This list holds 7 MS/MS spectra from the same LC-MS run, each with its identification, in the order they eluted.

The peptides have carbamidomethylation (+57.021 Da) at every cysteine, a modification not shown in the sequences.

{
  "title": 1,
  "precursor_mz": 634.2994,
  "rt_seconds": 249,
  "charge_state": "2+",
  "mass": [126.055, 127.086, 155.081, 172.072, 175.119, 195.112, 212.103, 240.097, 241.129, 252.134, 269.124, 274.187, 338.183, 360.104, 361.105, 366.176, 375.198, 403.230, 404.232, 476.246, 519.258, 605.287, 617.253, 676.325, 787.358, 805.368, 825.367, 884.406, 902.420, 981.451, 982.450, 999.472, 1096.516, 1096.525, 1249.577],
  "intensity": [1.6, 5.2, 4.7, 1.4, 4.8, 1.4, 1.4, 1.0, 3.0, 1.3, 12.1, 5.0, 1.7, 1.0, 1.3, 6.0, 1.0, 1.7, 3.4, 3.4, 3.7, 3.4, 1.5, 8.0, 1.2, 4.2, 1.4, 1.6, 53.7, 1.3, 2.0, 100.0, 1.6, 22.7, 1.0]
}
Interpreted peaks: 175.12 [y1]; 375.20 [y3]; 476.25 [y4]; 605.29 [y5]; 676.33 [y6]; 805.37 [y7]; 902.42 [y8]; 999.47 [y9]; 1096.53 [y10]; 172.07 [b3]; 269.12 [b4]; 366.18 [b5]; 787.36 [y7-H2O]; 884.41 [y8-H2O]; 982.45 [y9-NH3]; 241.13 [a4]; 338.18 [a5]; 127.09 [internal-GP-CO]; 155.08 [internal-GP]; 195.11 [internal-PP]; 212.10 [internal-GGP]; 252.13 [internal-GPP]
Candidates:
* GGGPPPEAETAER (prob. 99%)
PTMs: none
Calculated mass: 1266.5840 Da

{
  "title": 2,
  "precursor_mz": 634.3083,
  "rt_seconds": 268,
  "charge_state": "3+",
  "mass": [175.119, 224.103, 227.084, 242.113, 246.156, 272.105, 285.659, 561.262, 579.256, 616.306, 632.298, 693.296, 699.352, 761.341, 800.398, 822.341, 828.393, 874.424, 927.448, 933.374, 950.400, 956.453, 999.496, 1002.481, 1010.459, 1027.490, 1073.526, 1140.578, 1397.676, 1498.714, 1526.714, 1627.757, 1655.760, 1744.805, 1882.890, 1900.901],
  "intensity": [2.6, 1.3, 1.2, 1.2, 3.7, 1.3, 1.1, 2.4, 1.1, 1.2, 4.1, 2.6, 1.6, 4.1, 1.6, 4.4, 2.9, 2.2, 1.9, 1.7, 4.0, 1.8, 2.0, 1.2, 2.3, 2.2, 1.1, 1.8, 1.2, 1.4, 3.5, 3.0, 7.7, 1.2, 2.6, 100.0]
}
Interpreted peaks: 175.12 [y1]; 246.16 [y2]; 561.26 [y5]; 632.30 [y6]; 761.34 [y7]; 874.42 [y8]; 1002.48 [y10]; 1073.53 [y11]; 1744.81 [y16]; 285.66 [b4^2]; 699.35 [b5]; 828.39 [b6]; 956.45 [b8]; 1027.49 [b9]; 1140.58 [b10]; 1397.68 [b13]; 1526.71 [b14]; 1655.76 [b15]; 927.45 [y9-H2O]; 1010.46 [b9-NH3]; 800.40 [a6]; 999.50 [a9]; 1498.71 [a14]; 1627.76 [a15]; 1900.90 [precursor]
Candidates:
* RRQEEEAGALEAGEEAR (prob. 99%)
PTMs: none
Calculated mass: 1899.9035 Da

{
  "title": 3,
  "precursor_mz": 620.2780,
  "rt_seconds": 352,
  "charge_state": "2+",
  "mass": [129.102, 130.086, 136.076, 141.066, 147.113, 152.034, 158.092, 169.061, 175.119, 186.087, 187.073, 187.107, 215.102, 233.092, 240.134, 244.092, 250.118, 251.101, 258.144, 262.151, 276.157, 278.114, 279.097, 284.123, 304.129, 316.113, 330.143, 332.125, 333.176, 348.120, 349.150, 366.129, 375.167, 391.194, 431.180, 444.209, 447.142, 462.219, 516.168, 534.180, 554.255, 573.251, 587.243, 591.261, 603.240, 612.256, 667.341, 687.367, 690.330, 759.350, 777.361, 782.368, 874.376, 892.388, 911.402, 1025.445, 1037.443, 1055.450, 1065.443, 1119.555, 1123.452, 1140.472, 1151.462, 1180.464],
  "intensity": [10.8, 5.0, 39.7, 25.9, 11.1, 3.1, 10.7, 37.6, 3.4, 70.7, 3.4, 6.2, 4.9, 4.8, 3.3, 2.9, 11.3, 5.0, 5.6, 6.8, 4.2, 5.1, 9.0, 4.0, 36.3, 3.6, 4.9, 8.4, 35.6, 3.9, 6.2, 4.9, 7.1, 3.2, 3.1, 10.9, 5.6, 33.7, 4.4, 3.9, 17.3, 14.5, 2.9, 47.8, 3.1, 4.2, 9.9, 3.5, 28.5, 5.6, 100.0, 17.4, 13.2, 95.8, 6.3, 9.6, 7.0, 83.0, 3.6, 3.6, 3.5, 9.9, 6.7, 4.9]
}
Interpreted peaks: 175.12 [y1]; 262.15 [y2]; 391.19 [y3]; 554.26 [y4]; 667.34 [y5]; 782.37 [y6]; 911.40 [y7]; 1025.45 [y8]; 1140.47 [y9]; 215.10 [b2]; 1065.44 [b9]; 158.09 [y1-NH3]; 1123.45 [y9-NH3]; 187.11 [a2]; 1037.44 [a9]; 136.08 [imm. Y]
Candidates:
* VDNEDIYESR (prob. 99%)
PTMs: none
Calculated mass: 1238.5415 Da

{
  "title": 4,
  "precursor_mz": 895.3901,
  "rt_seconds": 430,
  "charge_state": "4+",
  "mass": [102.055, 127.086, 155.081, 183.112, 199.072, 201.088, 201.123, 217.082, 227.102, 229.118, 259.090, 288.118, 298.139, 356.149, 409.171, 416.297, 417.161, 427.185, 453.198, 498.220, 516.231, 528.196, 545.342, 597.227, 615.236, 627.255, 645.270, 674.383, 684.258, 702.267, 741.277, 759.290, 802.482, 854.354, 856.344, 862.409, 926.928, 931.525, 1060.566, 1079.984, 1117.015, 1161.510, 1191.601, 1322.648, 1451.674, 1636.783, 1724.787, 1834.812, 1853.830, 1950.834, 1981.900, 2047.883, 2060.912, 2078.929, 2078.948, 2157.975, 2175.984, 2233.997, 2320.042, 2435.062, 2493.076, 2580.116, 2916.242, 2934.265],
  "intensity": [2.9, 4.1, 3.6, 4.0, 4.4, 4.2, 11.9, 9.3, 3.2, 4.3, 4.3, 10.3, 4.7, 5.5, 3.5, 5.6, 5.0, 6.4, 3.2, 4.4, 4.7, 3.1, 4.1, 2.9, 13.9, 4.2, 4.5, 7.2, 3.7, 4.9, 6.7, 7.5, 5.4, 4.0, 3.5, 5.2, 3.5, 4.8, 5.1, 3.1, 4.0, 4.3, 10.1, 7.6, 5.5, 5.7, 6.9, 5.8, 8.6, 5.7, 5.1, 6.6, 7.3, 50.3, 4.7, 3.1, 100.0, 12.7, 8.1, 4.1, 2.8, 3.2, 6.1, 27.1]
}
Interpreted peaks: 416.30 [y3]; 545.34 [y4]; 674.38 [y5]; 802.48 [y6]; 931.53 [y7]; 1060.57 [y8]; 1191.60 [y9]; 1322.65 [y10]; 1451.67 [y11]; 1636.78 [y13]; 862.41 [y14^2]; 926.93 [y15^2]; 1981.90 [y16]; 2078.93 [y17]; 2175.98 [y18]; 1117.02 [y19^2]; 2320.04 [y20]; 2435.06 [y21]; 2934.27 [y28]; 229.12 [b2]; 516.23 [b5]; 645.27 [b6]; 1834.81 [y15-H2O]; 2060.91 [y17-H2O]; 2157.98 [y18-H2O]; 1079.98 [y18-NH3^2]; 2916.24 [y28-H2O]; 298.14 [b3-H2O]; 427.19 [b4-H2O]; 498.22 [b5-H2O]; 627.26 [b6-H2O]; 102.06 [a1]; 201.12 [a2]; 127.09 [internal-PG-CO]; 155.08 [internal-PG]; 199.07 [internal-SE-H2O]; 201.09 [internal-EA]; 217.08 [internal-SE]; 227.10 [internal-EP]; 288.12 [internal-SEA]; 417.16 [internal-SEAE]; 453.20 [internal-PPEE]
Candidates:
* EVSEAEPGGGSSGDSGPPEESGQEMMEEKEEIRK (prob. 99%)
PTMs: none
Calculated mass: 3577.5308 Da

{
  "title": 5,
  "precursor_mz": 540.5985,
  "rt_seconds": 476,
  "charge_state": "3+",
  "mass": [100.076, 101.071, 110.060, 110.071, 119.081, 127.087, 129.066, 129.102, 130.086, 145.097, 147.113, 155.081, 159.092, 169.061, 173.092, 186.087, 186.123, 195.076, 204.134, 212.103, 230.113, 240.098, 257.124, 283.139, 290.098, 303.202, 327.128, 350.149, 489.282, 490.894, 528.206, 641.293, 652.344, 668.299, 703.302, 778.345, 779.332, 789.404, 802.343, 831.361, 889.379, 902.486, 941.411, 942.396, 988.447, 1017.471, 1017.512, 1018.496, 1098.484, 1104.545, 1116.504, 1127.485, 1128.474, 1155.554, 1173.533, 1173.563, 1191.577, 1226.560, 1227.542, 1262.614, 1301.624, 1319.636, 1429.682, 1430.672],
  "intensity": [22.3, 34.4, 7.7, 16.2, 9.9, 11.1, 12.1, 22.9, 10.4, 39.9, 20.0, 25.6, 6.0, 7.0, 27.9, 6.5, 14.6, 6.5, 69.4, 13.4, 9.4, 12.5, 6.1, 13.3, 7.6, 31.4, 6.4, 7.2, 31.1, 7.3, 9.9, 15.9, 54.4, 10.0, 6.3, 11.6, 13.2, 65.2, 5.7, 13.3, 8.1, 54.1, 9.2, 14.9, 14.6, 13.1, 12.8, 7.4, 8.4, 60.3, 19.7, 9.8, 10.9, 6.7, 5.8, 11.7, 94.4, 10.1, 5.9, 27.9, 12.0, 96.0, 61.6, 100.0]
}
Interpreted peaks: 147.11 [y1]; 204.13 [y2]; 303.20 [y3]; 489.28 [y4]; 652.34 [y5]; 789.40 [y6]; 902.49 [y7]; 1017.51 [y8]; 1104.55 [y9]; 1191.58 [y10]; 1262.61 [y11]; 1319.64 [y12]; 173.09 [b2]; 129.10 [y1-H2O]; 130.09 [y1-NH3]; 186.12 [y2-H2O]; 1173.56 [y10-H2O]; 1301.62 [y12-H2O]; 1429.68 [y13-H2O]; 1430.67 [y13-NH3]; 155.08 [b2-H2O]; 283.14 [b3-H2O]; 145.10 [a2]; 129.07 [internal-GA]; 186.09 [internal-QG]; 212.10 [internal-TQ-H2O]; 230.11 [internal-TQ]; 257.12 [internal-QGA]; 290.10 [internal-SSD]; 350.15 [internal-YW]; 101.07 [imm. Q]; 110.07 [imm. H]; 159.09 [imm. W]
Candidates:
* ATQGASSDLHYWVGK (prob. 99%)
PTMs: none
Calculated mass: 1618.7740 Da

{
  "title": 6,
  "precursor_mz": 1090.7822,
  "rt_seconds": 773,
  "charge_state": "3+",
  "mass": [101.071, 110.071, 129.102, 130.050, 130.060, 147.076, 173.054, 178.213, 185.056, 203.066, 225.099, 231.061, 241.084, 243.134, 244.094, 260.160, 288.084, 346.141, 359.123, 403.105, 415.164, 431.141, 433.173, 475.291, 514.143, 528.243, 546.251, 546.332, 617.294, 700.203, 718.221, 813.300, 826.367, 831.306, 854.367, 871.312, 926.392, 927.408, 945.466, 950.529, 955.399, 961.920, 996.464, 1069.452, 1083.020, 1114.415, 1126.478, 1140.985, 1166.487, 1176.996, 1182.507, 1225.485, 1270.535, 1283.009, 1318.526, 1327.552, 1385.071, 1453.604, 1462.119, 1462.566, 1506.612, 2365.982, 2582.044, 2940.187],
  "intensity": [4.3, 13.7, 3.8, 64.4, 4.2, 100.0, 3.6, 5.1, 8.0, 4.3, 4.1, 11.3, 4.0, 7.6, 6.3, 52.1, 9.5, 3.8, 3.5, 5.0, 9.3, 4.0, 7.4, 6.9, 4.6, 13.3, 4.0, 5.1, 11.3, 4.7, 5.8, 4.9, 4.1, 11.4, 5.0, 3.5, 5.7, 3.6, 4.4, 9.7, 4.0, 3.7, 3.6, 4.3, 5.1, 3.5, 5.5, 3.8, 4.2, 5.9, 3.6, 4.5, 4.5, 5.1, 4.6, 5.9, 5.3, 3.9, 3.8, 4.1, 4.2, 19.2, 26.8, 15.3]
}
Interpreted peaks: 147.08 [y1]; 260.16 [y2]; 231.06 [b2]; 288.08 [b3]; 403.11 [b4]; 718.22 [b7]; 831.31 [b8]; 1182.51 [b11]; 2365.98 [b21]; 2582.04 [b23]; 2940.19 [b27]; 130.05 [y1-NH3]; 243.13 [y2-NH3]; 514.14 [b5-H2O]; 700.20 [b7-H2O]; 813.30 [b8-H2O]; 926.39 [b9-H2O]; 1225.49 [b22-NH3^2]; 1283.01 [b23-NH3^2]; 1318.53 [b24-NH3^2]; 203.07 [a2]; 225.10 [internal-HS]; 244.09 [internal-QD]; 359.12 [internal-ADDG]; 431.14 [internal-GDEE]; 101.07 [imm. Q]; 110.07 [imm. H]
Candidates:
* DDGDEEGLLTHSEEELEHSQDTDADDGALQ (prob. 90%)
PTMs: none
Calculated mass: 3269.3240 Da

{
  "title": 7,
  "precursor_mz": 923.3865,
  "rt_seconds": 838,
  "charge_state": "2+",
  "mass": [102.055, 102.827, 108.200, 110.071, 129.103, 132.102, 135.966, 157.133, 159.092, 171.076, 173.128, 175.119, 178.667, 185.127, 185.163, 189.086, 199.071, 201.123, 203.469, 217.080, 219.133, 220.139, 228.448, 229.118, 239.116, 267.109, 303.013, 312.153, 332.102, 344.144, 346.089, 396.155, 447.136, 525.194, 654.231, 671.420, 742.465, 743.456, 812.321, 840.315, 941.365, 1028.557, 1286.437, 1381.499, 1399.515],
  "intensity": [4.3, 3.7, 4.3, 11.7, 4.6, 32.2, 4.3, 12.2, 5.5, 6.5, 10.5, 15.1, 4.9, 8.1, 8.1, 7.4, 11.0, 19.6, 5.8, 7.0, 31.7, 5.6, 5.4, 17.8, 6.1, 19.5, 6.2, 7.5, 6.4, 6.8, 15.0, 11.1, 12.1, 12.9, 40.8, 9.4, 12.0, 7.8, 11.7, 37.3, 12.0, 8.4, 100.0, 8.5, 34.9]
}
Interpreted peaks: 132.10 [y1]; 219.13 [y2]; 267.11 [b2]; 396.16 [b3]; 525.19 [b4]; 654.23 [b5]; 840.32 [b6]; 941.37 [b7]; 1286.44 [b10]; 1399.52 [b11]; 201.12 [y2-H2O]; 1381.50 [b11-H2O]; 239.12 [a2]; 812.32 [a6]; 189.09 [internal-TD-CO]; 199.07 [internal-TD-H2O]; 217.08 [internal-TD]; 229.12 [internal-DL]; 344.14 [internal-DDL]; 346.09 [internal-DDD]; 447.14 [internal-TDDD]; 102.06 [imm. E]; 110.07 [imm. H]; 159.09 [imm. W]
Candidates:
* HEEEEWTDDDLVESL (prob. 99%)
PTMs: none
Calculated mass: 1844.7588 Da

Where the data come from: Sample details: material: cells. The sample was digested using trypsin. Analysis was carried out on Orbitrap Fusion Lumos.